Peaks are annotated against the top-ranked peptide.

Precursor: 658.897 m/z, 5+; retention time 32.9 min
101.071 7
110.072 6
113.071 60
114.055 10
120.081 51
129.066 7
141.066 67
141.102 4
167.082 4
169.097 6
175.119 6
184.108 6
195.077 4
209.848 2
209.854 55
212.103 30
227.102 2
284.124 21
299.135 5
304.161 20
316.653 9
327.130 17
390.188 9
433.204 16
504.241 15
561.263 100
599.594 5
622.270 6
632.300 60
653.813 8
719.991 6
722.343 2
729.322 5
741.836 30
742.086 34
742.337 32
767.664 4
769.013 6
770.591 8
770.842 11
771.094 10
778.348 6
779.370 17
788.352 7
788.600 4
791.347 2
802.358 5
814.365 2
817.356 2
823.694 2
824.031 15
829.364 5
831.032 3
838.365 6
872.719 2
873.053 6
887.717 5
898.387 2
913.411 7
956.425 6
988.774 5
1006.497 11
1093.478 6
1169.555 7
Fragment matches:
* 561.263 = y5
* 141.066 = b1
* 632.300 = y6
* 113.071 = a1
* 120.081 = imm F
* 212.103 = b2
* 284.124 = int. ADP
* 304.161 = y2
* 779.370 = y7
* 327.130 = b3
* 433.204 = y3
* 504.241 = y4
* 1006.497 = y10
* 316.653 = y6(2+)
* 390.188 = y7(2+)
* 653.813 = y12(2+)
* 1169.555 = y11
* 129.066 = int. AG
* 101.071 = imm Q
* 913.411 = y23(3+)
* 956.425 = y24(3+)
* 110.072 = imm H
* 175.119 = y1
* 184.108 = a2
* 988.774 = y25(3+)
* 299.135 = a3
* 227.102 = int. PE
* 722.343 = y13(2+)
ID: [Carbamyl]-PADPEEQQSHHHHHHHHYGGLFAGAEER, secure
Formula: C141H192N50O44
Calculated mass: 3289.4324 Da
Bonds covered: 16 of 27
Protein match: Zinc finger protein 281 (ZNF281, Q9Y2X9)
Measured neutral mass: 3289.449 Da

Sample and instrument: Organism(s): Homo sapiens. Conditions of this sample: strain: U2OS; material: cells; extract: SUMO-modified peptides enriched; method: Q Exactive HF, fractionated; fraction: fraction 2. Protease used: trypsin. MS/MS fragmentation: HCD.